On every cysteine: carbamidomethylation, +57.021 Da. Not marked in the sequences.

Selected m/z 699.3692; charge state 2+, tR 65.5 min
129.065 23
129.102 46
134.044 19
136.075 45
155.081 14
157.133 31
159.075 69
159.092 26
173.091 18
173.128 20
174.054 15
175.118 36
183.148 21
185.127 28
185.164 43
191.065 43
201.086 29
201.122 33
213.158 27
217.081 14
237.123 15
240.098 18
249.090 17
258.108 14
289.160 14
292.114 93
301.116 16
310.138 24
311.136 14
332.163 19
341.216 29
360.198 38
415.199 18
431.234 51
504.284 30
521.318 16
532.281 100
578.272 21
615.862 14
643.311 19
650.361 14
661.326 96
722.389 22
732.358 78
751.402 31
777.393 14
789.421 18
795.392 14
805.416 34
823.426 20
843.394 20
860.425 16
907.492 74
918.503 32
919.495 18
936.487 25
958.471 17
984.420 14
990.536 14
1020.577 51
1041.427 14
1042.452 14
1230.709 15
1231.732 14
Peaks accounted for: 134.044: y1 +D, 191.065: y2 +G, 292.114: y3 +T, 213.158: b2 +VI, 341.216: b3 +Q, 504.284: b4 +Y, 722.389: b6 +FA, 823.426: b7 +T, 805.416: b7-H2O, 918.503: b8-H2O, 919.495: b8-NH3, 990.536: b9-NH3, 185.164: a2, 136.075: immonium Y
Call: VIQYFATIAVTGD
Certainty: secure, 99%
PTMs: none
Intensity explained: 25%
Cleavages seen: 8 of 12
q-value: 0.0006
Residues the ladder does not order: V1-I2, F5-A6, I8-V10

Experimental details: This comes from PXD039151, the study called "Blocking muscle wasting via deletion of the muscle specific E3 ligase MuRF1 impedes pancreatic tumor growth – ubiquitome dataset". Sample origin: Mus musculus. The study asks whether the muscle-specific E3 ubiquitin ligase MuRF1 is required for muscle wasting caused by pancreatic cancer. Wild-type and MuRF1 knockout mice received orthotopic KPC pancreatic tumor cells or saline (sham), and tibialis anterior muscles were collected over tumor progression. This dataset covers the ubiquitinome, measured on pooled muscle samples per group. The enzyme used for digestion was trypsin. Acquisition: HCD on Orbitrap Fusion Lumos.